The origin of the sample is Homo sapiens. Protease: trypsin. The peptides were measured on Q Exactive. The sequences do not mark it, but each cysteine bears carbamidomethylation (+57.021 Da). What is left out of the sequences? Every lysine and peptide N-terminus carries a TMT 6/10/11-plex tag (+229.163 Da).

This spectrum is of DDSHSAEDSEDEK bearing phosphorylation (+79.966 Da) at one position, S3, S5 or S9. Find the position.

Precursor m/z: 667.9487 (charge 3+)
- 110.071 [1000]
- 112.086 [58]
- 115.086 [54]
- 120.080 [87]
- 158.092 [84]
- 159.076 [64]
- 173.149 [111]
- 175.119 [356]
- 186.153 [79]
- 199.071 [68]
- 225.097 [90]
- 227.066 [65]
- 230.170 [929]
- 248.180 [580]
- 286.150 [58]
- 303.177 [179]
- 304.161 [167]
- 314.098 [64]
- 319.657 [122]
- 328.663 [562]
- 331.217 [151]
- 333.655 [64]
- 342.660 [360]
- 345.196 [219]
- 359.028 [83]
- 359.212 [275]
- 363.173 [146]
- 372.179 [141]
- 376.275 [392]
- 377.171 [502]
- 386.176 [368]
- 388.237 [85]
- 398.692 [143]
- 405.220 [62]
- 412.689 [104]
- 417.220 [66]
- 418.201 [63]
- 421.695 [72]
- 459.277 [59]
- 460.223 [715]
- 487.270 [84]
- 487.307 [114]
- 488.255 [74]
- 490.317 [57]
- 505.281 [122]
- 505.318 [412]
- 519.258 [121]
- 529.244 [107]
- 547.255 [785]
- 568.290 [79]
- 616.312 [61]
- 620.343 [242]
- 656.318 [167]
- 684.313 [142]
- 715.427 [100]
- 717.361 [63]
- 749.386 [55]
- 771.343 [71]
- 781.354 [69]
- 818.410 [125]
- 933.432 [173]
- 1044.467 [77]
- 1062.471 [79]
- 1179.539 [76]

The modified site is S9, giving DDSHSAEDS[+79.9663]EDEK. There is a fit between b5²⁺ at 386.176, b6²⁺ at 421.695 and b5 at 771.343 and S9, and none between b5²⁺ at 386.176, b6²⁺ at 421.695 and b5 at 771.343 and S5. Modification at S9 explains b4²⁺ at 342.660, b5²⁺ at 386.176 and b3 at 547.255; modification at S3 does not.

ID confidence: very strong
Fragment matches:
376.275  y1
505.318  y2
620.343  y3
749.386  y4
345.196  b1
460.223  b2
547.255  b3
684.313  b4
342.660  b4²⁺
771.343  b5
386.176  b5²⁺
421.695  b6²⁺
487.307  y2-H2O
818.410  y5-H3PO4
933.432  y6-H3PO4
1062.471  y7-H3PO4
529.244  b3-H2O
333.655  b4-H2O²⁺
377.171  b5-H2O²⁺
412.689  b6-H2O²⁺
519.258  a3
656.318  a4
159.076  int. SA
225.097  int. SH
110.071  immonium H
230.170  whole tag